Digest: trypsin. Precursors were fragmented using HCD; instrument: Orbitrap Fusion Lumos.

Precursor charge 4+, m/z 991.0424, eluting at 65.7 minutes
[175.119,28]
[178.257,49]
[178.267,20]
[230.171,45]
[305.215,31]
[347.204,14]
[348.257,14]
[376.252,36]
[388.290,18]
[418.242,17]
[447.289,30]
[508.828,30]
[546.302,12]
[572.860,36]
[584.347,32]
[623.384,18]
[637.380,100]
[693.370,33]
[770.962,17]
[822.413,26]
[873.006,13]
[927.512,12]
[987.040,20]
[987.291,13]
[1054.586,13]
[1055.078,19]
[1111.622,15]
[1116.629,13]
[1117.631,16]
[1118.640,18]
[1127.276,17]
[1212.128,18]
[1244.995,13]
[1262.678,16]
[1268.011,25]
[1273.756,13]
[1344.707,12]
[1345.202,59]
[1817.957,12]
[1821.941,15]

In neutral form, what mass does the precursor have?
Neutral mass: 3960.140 Da; formula: (m/z − 1.00728) × 4.

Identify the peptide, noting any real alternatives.
(+304.21)-AAHK(+304.21)QEPGLGFSFELTEQQK(+304.21)EFQATAR
Estimated confidence: 0.99

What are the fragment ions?
y1 175.119
intact tag 305.215
y3 347.204
a1 348.257
b1 376.252
y4 418.242
b2 447.289
b4²⁺ 508.828
y5 546.302
b5²⁺ 572.860
b3 584.347
b6²⁺ 637.380
y6 693.370
b9²⁺ 770.962
y7 822.413
b11²⁺ 873.006
y13²⁺ 927.512
b14²⁺ 1054.586
b14²⁺ 13C 1055.078
b6 1273.756
y21²⁺ 1344.707

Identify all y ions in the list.
y1, y3, y4, y5, y6, y7, y13 and y21.

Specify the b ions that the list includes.
b1, b2, b3, b4, b5, b6, b9, b11 and b14.

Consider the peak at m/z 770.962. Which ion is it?
The ion observed at m/z 770.962 is b9²⁺. It represents the first 9 residues (AAHKQEPGL), charge 2+.